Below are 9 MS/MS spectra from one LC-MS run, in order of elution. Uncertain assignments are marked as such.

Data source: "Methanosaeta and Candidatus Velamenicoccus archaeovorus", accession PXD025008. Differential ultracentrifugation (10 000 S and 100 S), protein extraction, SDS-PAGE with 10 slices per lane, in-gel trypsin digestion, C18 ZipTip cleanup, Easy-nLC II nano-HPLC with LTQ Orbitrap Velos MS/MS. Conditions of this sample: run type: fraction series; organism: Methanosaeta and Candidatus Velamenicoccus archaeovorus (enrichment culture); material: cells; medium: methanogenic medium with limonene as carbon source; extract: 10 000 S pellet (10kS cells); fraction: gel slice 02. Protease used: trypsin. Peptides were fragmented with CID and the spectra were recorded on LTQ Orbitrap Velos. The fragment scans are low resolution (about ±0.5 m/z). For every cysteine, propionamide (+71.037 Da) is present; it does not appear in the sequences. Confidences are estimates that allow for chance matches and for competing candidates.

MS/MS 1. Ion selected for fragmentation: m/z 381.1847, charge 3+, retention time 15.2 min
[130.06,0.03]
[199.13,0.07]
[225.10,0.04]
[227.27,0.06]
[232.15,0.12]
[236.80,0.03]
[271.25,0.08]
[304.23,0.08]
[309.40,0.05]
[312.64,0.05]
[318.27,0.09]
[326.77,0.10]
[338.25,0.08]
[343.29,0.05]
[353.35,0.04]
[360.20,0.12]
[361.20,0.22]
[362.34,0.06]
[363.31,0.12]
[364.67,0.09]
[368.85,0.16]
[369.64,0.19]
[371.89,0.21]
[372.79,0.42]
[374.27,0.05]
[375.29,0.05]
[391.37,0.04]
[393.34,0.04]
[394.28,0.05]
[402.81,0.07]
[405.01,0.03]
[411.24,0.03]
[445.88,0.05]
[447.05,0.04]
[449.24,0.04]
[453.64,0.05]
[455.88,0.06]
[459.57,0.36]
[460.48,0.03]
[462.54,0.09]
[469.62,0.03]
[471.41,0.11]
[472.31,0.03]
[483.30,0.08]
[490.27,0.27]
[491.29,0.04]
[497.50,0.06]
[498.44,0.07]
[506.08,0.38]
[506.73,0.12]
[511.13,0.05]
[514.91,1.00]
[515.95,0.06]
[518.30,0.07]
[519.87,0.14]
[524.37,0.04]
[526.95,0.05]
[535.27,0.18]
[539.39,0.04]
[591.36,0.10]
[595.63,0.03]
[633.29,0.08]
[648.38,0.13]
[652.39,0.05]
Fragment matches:
m/z 232.15: y2
m/z 361.20: y3
m/z 490.27: y4
m/z 471.41: y7++
m/z 514.91: y8++
m/z 338.25: b3
m/z 524.37: b4
m/z 652.39: b5
m/z 326.77: b5++
m/z 362.34: y3 isotope
m/z 491.29: y4 isotope
Sequence: LSHWQEEGR (very strong, 99%)
Precursor error: +0.9 ppm; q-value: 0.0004

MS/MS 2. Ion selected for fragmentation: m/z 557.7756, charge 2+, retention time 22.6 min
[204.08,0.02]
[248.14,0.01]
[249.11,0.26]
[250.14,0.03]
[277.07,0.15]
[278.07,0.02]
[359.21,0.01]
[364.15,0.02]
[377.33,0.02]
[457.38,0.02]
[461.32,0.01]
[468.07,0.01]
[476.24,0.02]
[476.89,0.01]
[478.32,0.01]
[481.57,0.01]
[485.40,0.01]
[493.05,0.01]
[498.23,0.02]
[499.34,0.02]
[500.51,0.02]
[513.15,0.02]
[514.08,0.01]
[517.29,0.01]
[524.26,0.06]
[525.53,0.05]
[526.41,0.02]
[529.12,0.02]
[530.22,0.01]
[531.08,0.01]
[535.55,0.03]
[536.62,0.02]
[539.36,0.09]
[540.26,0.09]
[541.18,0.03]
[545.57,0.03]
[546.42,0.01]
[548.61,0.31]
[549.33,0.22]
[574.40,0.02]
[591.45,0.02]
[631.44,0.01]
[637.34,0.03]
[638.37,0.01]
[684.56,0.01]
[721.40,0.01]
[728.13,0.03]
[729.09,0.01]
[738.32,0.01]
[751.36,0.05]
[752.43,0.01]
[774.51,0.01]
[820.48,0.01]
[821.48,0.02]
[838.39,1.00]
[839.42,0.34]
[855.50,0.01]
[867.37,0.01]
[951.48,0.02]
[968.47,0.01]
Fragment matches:
m/z 377.33: y3
m/z 524.26: y4
m/z 637.34: y5
m/z 751.36: y6
m/z 838.39: y7
m/z 277.07: b2
m/z 591.45: b5
m/z 249.11: a2
m/z 548.61: parent-H2O++
m/z 638.37: y5 isotope
m/z 752.43: y6 isotope
m/z 839.42: y7 isotope
Sequence: YISNLM(ox)ETK (very strong, 99%)
Precursor error: -0.9 ppm; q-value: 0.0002

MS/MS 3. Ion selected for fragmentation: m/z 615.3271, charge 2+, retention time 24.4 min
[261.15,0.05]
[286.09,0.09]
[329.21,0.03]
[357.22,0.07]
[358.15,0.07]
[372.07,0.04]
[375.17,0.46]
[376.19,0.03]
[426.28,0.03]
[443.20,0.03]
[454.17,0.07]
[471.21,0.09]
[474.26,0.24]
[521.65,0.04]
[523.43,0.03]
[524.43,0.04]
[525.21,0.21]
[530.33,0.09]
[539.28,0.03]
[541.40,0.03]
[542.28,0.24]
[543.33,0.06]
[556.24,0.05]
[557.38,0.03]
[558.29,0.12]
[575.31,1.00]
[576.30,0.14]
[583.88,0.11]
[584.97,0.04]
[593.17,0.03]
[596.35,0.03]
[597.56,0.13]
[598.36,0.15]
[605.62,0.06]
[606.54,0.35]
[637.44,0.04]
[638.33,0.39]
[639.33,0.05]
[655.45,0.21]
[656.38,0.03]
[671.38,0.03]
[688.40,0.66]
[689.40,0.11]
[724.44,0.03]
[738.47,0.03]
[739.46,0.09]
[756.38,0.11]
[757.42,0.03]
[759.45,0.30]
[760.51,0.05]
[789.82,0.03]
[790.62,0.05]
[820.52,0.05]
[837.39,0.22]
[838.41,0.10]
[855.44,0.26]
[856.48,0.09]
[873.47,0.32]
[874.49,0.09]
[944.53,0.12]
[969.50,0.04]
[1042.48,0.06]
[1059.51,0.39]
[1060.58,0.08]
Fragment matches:
m/z 261.15: y2
m/z 375.17: y3
m/z 474.26: y4
m/z 575.31: y5
m/z 688.40: y6
m/z 759.45: y7
m/z 873.47: y8
m/z 944.53: y9
m/z 1059.51: y10
m/z 530.33: y10++
m/z 286.09: b3
m/z 471.21: b5
m/z 542.28: b6
m/z 655.45: b7
m/z 756.38: b8
m/z 855.44: b9
m/z 969.50: b10
m/z 558.29: y5-NH3
m/z 671.38: y6-NH3
m/z 1042.48: y10-NH3
m/z 454.17: b5-NH3
m/z 525.21: b6-NH3
m/z 637.44: b7-H2O
m/z 638.33: b7-NH3
m/z 738.47: b8-H2O
m/z 837.39: b9-H2O
m/z 329.21: a4
m/z 443.20: a5
m/z 606.54: parent-H2O++
m/z 376.19: y3 isotope
m/z 543.33: b6 isotope
m/z 576.30: y5 isotope
m/z 639.33: b7-NH3 isotope
m/z 656.38: b7 isotope
m/z 689.40: y6 isotope
m/z 757.42: b8 isotope
m/z 760.51: y7 isotope
m/z 874.49: y8 isotope
m/z 1060.58: y10 isotope
Sequence: AVDANAITVNNK (very strong, 99%)
Precursor error: -1.2 ppm; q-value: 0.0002

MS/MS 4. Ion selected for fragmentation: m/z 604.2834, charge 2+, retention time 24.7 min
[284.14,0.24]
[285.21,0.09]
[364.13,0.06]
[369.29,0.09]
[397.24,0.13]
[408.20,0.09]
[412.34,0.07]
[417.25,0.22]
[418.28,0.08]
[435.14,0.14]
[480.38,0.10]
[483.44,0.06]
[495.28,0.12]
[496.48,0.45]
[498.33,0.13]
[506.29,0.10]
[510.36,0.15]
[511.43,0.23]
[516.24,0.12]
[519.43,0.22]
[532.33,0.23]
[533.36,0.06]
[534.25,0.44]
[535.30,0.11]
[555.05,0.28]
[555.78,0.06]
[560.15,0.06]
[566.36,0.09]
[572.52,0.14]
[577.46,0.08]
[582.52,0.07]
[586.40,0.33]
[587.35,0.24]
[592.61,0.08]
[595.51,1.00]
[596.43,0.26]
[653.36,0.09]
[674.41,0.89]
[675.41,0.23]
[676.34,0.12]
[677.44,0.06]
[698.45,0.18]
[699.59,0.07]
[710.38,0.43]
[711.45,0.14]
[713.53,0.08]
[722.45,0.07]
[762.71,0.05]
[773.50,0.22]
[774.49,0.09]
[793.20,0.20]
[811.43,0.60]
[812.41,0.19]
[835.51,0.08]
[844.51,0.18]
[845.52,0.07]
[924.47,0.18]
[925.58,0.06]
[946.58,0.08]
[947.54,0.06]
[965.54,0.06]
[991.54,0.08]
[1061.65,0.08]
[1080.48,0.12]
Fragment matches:
m/z 417.25: y3
m/z 532.33: y4
m/z 674.41: y6
m/z 773.50: y7
m/z 844.51: y8
m/z 991.54: y9
m/z 496.48: y9++
m/z 364.13: b3
m/z 435.14: b4
m/z 534.25: b5
m/z 516.24: b5-H2O
m/z 506.29: a5
m/z 595.51: parent-H2O++
m/z 418.28: y3 isotope
m/z 533.36: y4 isotope
m/z 535.30: b5 isotope
m/z 675.41: y6 isotope
m/z 774.49: y7 isotope
m/z 845.52: y8 isotope
Sequence: SEM(ox)AVAADIER (very strong, 99%)
Precursor error: -2.3 ppm; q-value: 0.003

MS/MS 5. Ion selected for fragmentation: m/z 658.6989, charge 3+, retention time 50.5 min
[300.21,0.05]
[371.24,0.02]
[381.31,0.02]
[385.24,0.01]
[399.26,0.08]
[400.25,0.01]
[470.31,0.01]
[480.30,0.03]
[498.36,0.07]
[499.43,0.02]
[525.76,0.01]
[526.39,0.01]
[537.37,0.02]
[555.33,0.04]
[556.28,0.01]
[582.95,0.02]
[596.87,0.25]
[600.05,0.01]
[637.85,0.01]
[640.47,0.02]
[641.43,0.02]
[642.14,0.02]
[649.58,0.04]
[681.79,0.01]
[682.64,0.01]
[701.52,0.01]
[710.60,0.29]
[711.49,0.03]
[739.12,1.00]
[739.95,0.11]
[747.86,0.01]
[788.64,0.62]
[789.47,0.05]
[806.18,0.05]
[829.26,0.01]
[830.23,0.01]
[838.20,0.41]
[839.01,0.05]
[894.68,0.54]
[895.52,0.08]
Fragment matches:
m/z 710.60: y12++
m/z 739.12: y13++
m/z 788.64: y14++
m/z 838.20: y15++
m/z 894.68: y16++
m/z 596.87: y16+++
m/z 300.21: b3
m/z 399.26: b4
m/z 498.36: b5
m/z 555.33: b6
m/z 381.31: b4-H2O
m/z 480.30: b5-H2O
m/z 537.37: b6-H2O
m/z 400.25: b4 isotope
m/z 499.43: b5 isotope
m/z 556.28: b6 isotope
Sequence: SVIVVGPELNLHQCGLPK (strong, 90%)
Precursor error: -1.0 ppm; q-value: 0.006

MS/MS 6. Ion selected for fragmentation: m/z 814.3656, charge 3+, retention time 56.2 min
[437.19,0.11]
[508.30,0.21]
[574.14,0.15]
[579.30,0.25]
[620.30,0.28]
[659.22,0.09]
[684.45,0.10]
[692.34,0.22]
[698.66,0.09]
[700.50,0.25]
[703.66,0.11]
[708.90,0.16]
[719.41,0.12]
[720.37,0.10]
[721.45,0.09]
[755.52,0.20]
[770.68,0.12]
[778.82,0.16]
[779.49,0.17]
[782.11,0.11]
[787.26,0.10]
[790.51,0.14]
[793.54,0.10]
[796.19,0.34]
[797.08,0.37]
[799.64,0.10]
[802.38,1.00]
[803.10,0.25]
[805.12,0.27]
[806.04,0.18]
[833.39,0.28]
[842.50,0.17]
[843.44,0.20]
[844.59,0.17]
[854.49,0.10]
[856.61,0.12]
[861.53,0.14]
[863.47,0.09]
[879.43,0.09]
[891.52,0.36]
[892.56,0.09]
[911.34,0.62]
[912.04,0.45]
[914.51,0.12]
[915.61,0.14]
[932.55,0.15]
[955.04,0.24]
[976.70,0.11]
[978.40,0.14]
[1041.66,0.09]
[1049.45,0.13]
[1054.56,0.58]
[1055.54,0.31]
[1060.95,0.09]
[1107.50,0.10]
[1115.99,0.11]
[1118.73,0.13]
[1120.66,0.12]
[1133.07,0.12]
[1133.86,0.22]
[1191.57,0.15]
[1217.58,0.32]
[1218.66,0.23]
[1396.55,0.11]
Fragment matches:
m/z 620.30: y5
m/z 719.41: y6
m/z 833.39: y7
m/z 932.55: y8
m/z 912.04: y16++
m/z 863.47: b7
m/z 978.40: b8
m/z 1396.55: b12
m/z 755.52: b13++
m/z 805.12: b14++
m/z 911.34: b16++
m/z 955.04: b17++
m/z 914.51: y8-H2O
m/z 796.19: b14-H2O++
m/z 1107.50: b9 or y19++
Sequence: INEDM(ox)LMDESSDIVNVSTEQR (moderate, 70%) or INEDMLM(ox)DESSDIVNVSTEQR (very weak, 20%)

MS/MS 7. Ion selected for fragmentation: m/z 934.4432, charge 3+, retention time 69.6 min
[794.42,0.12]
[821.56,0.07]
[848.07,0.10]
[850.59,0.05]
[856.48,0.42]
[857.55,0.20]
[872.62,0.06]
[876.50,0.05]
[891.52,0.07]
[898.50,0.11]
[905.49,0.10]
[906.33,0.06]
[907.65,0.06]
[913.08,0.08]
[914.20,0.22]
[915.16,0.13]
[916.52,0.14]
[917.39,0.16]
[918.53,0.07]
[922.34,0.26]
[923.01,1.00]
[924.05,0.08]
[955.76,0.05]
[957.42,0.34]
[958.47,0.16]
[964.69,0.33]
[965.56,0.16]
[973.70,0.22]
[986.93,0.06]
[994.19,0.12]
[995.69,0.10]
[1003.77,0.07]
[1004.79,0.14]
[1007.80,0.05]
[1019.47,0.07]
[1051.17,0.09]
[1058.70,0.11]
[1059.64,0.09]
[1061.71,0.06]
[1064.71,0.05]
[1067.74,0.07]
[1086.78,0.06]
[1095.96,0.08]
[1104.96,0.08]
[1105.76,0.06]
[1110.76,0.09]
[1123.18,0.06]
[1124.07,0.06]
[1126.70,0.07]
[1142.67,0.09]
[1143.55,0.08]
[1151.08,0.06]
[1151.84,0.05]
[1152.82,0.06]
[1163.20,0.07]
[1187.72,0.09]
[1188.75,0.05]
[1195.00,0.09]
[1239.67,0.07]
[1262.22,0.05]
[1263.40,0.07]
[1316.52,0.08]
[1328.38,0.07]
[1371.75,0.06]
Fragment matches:
m/z 856.48: y8
m/z 1058.70: y10
m/z 1187.72: y11
m/z 1316.52: y12
m/z 1004.79: y18++
m/z 794.42: b7
m/z 1142.67: b10
m/z 973.70: b17++
m/z 964.69: b17-H2O++
m/z 914.20: b16-H2O++ or y17-H2O++
m/z 923.01: y17++ or b16++
m/z 957.42: y9 or b8
m/z 857.55: y8 isotope
m/z 1059.64: y10 isotope
m/z 1188.75: y11 isotope
Sequence: LEMGYSLYGQDIDEETTPLEAGLEK (strong, 90%)
Precursor error: +2.7 ppm; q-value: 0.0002

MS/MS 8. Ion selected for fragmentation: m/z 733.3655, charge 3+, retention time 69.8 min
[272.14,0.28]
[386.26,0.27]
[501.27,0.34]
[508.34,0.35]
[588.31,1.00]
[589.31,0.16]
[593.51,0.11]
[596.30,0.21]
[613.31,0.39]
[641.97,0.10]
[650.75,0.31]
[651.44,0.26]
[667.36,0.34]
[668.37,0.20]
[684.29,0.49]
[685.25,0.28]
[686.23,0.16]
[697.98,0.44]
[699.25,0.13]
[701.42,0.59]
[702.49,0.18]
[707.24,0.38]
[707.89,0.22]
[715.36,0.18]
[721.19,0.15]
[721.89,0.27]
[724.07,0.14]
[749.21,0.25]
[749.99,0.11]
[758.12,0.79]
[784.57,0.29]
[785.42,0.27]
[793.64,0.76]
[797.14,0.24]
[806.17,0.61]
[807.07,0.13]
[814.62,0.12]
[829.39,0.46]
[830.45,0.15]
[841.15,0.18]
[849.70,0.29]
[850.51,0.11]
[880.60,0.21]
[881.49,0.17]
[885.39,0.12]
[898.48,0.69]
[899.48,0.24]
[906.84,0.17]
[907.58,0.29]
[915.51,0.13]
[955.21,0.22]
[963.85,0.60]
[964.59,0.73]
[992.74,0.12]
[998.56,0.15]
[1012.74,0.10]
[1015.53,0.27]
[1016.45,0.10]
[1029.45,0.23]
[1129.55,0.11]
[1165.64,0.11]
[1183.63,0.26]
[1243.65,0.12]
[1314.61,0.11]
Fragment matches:
m/z 272.14: y2
m/z 386.26: y3
m/z 501.27: y4
m/z 588.31: y5
m/z 701.42: y6
m/z 829.39: y7
m/z 1015.53: y8
m/z 508.34: y8++
m/z 593.51: y10++
m/z 650.75: y11++
m/z 707.24: y12++
m/z 758.12: y13++
m/z 793.64: y14++
m/z 613.31: b6
m/z 684.29: b7
m/z 898.48: b9
m/z 1183.63: b12
m/z 806.17: b15++
m/z 849.70: b16++
m/z 963.85: b18++
m/z 1012.74: b19++
m/z 641.97: y11-H2O++
m/z 784.57: y14-H2O++
m/z 596.30: b6-NH3
m/z 667.36: b7-NH3
m/z 1165.64: b12-H2O
m/z 797.14: b15-H2O++
m/z 955.21: b18-H2O++
m/z 906.84: b17++ or y16++
m/z 589.31: y5 isotope
m/z 685.25: b7 isotope
m/z 702.49: y6 isotope
m/z 830.45: y7 isotope
m/z 899.48: b9 isotope
m/z 1016.45: y8 isotope
Sequence: GAEQNLATIDGLWQLSDNPR (very strong, 99%)
Precursor error: -0.8 ppm; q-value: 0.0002

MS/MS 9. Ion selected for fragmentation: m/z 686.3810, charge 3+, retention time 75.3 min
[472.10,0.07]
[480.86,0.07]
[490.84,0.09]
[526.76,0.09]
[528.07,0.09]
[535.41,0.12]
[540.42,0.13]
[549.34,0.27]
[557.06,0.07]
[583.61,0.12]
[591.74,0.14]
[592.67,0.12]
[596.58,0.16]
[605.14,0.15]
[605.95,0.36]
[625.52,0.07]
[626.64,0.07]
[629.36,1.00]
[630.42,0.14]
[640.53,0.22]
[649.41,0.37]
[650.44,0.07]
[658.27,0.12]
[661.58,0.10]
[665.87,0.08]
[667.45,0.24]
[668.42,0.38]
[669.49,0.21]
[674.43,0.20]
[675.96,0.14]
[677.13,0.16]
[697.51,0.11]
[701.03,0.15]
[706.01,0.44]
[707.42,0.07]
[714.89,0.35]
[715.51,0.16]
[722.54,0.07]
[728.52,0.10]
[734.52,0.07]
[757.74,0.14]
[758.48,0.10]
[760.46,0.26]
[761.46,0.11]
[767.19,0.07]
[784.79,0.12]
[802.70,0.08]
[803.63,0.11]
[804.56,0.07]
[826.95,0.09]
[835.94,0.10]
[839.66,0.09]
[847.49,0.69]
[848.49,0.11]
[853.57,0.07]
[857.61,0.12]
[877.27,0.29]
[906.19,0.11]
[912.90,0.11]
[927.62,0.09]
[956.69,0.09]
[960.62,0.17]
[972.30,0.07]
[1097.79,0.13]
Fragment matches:
m/z 629.36: y6
m/z 760.46: y7
m/z 847.49: y8
m/z 960.62: y9
m/z 480.86: y9++
m/z 927.62: b8
m/z 1097.79: b10
m/z 549.34: b10++
m/z 605.95: b11++
m/z 649.41: b12++
m/z 714.89: b13++
m/z 877.27: b16++
m/z 912.90: b17++
m/z 557.06: y11-H2O++
m/z 706.01: b13-H2O++
m/z 630.42: y6 isotope
m/z 761.46: y7 isotope
m/z 848.49: y8 isotope
Sequence: KDLTQDLLGLLSMPNIASK (strong, 90%)
Precursor error: -1.3 ppm; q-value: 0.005